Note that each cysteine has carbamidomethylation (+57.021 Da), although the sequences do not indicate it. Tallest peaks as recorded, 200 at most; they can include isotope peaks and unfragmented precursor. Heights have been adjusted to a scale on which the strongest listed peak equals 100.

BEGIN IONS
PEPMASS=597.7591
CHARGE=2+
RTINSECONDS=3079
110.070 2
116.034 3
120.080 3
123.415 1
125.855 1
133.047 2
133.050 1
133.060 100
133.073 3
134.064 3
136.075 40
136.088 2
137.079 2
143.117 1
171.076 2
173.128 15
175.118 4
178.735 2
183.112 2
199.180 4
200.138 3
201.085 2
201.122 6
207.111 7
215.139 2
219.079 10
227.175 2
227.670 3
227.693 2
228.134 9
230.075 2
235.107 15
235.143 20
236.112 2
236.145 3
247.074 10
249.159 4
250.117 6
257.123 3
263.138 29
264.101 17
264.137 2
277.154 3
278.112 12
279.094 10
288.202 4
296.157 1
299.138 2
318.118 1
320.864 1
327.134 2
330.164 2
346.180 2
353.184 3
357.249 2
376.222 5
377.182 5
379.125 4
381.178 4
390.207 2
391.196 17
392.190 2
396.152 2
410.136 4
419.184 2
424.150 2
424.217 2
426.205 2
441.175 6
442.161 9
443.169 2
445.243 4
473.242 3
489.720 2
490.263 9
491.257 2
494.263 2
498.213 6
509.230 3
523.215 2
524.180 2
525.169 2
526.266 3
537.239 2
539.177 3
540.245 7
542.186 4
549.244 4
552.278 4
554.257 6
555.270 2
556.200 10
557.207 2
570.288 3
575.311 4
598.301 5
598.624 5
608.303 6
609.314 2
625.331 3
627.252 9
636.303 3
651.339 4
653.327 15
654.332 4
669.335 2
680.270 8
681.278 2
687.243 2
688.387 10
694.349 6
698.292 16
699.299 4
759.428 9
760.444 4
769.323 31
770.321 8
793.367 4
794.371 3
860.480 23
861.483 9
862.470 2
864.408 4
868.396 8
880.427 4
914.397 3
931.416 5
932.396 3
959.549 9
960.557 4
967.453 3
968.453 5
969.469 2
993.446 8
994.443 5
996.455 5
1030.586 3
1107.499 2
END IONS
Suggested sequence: VYINYYDMN
Certainty: 0.99
Mods: none
Error: -2.2 ppm
Bonds covered: 7 of 8
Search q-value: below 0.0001
From protein: Macrophage migration inhibitory factor (MIF, P14174)
Neutral mass: 1193.504 Da
Order not shown by the fragments: V1-Y2
What each peak is: 133.060 [y1], 264.101 [y2], 379.125 [y3], 542.186 [y4], 263.138 [b2], 376.222 [b3], 490.263 [b4], 653.327 [b5], 931.416 [b7], 116.034 [y1-NH3], 247.074 [y2-NH3], 524.180 [y4-H2O], 687.243 [y5-H2O], 473.242 [b4-NH3], 636.303 [b5-NH3], 914.397 [b7-NH3], 235.143 [a2], 625.331 [a5], 391.196 [int. YIN], 410.136 [int. YDM], 441.175 [int. NYY], 442.161 [int. YYD], 554.257 [int. YINY], 556.200 [int. NYYD], 136.075 [immonium Y], 134.064 [y1 M+1], 137.079 [immonium Y M+1], 236.145 [a2 M+1], 557.207 [int. NYYD M+1], 654.332 [b5 M+1]

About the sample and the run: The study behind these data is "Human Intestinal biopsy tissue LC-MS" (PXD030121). Taxonomy: Homo sapiens. Sample details: material: colon biopsy tissue; clinical group: severe ulcerative colitis; treatment: none (no infliximab history). Proteolysis: trypsin. These are HCD spectra acquired on Orbitrap Exploris 480.